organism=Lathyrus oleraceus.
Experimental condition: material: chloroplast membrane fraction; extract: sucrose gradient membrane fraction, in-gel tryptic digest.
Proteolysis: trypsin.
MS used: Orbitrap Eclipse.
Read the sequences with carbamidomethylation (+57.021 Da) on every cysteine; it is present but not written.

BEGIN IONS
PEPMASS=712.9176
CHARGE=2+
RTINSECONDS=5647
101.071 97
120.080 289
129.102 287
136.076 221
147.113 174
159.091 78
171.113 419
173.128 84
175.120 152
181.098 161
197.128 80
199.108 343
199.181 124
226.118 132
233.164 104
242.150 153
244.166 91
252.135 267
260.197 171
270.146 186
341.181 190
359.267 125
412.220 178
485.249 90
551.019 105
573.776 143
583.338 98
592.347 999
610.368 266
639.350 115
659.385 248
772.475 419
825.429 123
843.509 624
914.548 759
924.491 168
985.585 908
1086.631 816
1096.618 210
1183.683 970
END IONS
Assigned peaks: y1 = 147.113 | y2 = 260.197 | y3 = 359.267 | y5 = 659.385 | y6 = 772.475 | y7 = 843.509 | y8 = 914.548 | y9 = 985.585 | y10 = 1086.631 | y11 = 1183.683 | y11^2 = 592.347 | b3 = 242.150 | y1-H2O = 129.102 | y11-H2O^2 = 583.338 | a2 = 101.071 | int. PT-CO = 171.113 | int. PT-H2O = 181.098 | int. PT = 199.108 | int. PTA-H2O = 252.135 | int. PTA = 270.146 | int. PTAA = 341.181 | int. PTAAA = 412.220 | int. AINW = 485.249 | imm(W) = 159.091
Possible sequences:
1. GAIPTAAAINWVLK (prob. 0.99)
Chemical formula: C67H109N17O17
Monoisotopic mass: 1423.8187 Da
Intensity explained: 78%
Residues the ladder does not order: G1-I3, N10-W11